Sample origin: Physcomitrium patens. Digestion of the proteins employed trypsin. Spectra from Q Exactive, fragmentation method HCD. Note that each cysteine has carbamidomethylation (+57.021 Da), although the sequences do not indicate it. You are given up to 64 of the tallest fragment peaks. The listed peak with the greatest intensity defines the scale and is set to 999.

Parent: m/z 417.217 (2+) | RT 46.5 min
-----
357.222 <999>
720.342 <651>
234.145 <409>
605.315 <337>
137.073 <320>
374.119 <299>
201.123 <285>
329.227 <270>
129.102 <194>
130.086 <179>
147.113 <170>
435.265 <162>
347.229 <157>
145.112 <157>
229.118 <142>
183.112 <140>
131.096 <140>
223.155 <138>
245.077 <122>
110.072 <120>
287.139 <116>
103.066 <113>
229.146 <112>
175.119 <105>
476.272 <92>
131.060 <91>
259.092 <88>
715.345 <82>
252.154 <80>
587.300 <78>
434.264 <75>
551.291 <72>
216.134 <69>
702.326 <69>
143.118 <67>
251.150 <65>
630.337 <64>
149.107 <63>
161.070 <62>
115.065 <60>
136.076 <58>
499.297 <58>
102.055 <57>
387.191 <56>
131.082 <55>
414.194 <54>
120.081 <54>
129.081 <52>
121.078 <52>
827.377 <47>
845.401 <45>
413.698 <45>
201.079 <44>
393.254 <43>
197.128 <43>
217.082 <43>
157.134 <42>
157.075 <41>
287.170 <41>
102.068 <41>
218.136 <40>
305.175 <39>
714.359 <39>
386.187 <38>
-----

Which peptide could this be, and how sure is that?
1. LDEEISK | confident, 98%

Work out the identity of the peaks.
{"102.055": "E immonium", "129.102": "y1-H2O+", "130.086": "y1-NH3+", "147.113": "y1+", "201.123": "a2+", "216.134": "y2-H2O+", "229.118": "b2+", "234.145": "y2+", "347.229": "y3+", "374.119": "internal-DEE", "476.272": "y4+", "587.300": "y5-H2O+", "605.315": "y5+", "702.326": "y6-H2O+", "720.342": "y6+"}

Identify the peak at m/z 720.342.
m/z 720.342: y6+, the last 6 residues (DEEISK), charge 1+.